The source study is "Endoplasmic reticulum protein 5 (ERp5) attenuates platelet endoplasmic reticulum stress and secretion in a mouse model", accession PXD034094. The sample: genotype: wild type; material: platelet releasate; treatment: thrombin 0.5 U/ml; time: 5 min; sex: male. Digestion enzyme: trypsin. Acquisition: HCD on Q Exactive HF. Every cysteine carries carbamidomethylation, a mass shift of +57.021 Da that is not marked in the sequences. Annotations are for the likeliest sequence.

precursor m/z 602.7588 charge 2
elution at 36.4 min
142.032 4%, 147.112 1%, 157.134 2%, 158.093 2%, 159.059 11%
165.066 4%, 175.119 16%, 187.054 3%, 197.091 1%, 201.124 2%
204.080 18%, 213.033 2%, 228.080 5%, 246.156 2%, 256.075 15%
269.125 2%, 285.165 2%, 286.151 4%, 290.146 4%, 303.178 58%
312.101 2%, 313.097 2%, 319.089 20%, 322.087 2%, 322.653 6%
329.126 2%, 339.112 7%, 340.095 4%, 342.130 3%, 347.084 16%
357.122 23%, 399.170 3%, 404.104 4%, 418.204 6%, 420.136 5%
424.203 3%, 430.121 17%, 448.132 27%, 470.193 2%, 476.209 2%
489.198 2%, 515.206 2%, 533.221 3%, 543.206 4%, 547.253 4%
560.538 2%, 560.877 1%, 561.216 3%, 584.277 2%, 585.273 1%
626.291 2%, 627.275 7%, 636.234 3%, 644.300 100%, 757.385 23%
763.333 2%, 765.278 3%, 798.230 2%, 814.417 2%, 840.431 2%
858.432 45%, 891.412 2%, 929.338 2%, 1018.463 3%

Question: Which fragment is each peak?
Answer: y1-NH3 = 158.09; a1 = 159.06; y1 = 175.12; b1 = 187.05; y2-H2O = 285.17; y2-NH3 = 286.15; y2 = 303.18; a2 = 319.09; y5^2 = 322.65; int PED = 342.13; b2 = 347.08; y3 = 418.20; a3 = 420.14; b3-H2O = 430.12; b3 = 448.13; a4 = 533.22; b4-H2O = 543.21; y4 = 547.25; b4 = 561.22; y5-H2O = 626.29; y5-NH3 = 627.28; y5 = 644.30; y6 = 757.39; y7 = 858.43; y8 = 1018.46

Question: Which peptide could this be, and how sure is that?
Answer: {"[Delta:H(2)C(2)]-CCTLPEDQR": 0.90}